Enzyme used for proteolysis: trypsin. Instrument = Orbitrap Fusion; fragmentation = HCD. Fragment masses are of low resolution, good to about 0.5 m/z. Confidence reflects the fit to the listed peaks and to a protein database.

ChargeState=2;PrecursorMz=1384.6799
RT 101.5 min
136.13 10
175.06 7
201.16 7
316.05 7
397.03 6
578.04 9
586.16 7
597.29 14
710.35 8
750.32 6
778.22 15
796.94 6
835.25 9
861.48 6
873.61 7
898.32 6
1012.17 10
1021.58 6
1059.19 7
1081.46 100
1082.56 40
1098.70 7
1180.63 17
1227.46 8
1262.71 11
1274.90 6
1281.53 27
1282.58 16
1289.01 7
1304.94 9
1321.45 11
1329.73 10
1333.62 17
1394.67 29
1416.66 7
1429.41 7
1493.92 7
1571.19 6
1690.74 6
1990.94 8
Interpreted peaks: y1 +R 175.06 | y9 1081.46 | y10 +V 1180.63 | y11 +T 1281.53 | y12 +I 1394.67 | y13 +V 1493.92 | y18 1990.94 | b2 +AE 201.16 | b3 +D 316.05 | b7 778.22 | y5-17 586.16 | Imm-Y 136.13 | y9 isotope 1082.56 | y11 isotope 1282.58
Possible identities: {"AEDYLGEPVTEAVITVPAYFNDAQR": 0.90}
Elemental formula: C124H186N30O42
Calculated mass: 2767.3341 Da
Bonds covered: 9 of 24
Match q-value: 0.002
Specificity: one end was not made by the enzyme
Residues whose order the peaks leave open: A1-E2, Y4-E7, P8-A12, P17-Q24